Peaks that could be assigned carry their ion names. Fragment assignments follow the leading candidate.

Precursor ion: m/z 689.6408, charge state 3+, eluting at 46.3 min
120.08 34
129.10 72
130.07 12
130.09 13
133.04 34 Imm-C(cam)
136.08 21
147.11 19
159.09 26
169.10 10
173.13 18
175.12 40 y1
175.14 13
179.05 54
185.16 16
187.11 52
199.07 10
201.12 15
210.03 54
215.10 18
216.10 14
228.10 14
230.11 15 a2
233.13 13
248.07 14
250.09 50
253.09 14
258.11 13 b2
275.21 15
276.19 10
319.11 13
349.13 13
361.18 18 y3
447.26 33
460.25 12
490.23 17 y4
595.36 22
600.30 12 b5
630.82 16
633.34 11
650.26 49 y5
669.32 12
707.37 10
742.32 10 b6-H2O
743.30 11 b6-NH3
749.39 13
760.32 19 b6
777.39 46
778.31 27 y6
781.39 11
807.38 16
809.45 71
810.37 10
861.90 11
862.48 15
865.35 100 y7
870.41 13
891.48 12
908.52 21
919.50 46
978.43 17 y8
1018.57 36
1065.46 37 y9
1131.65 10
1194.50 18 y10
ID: QEITQC[Carbamidomethyl]LESLSQC[Carbamidomethyl]EADR - near certain, 99%
PTMs: carbamidomethylation on C6 and carbamidomethylation on C13; Theoretical neutral mass: 2065.9045 Da; Precursor mass error: -1.9 ppm; Intensity explained: 29%; Cleavages seen: 12 of 16; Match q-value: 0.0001; Protein: NACHT, LRR and PYD domains-containing protein 9 (NLRP9, Q7RTR0); Organism: Homo sapiens; Observed mass: 2065.901 Da

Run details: Derived from Homo sapiens. Conditions of this sample: material: oocyte (single cell); time: germinal vesicle stage; treatment: none (immature). Protease used: trypsin. MS instrument: Q Exactive HF | fragmentation: HCD.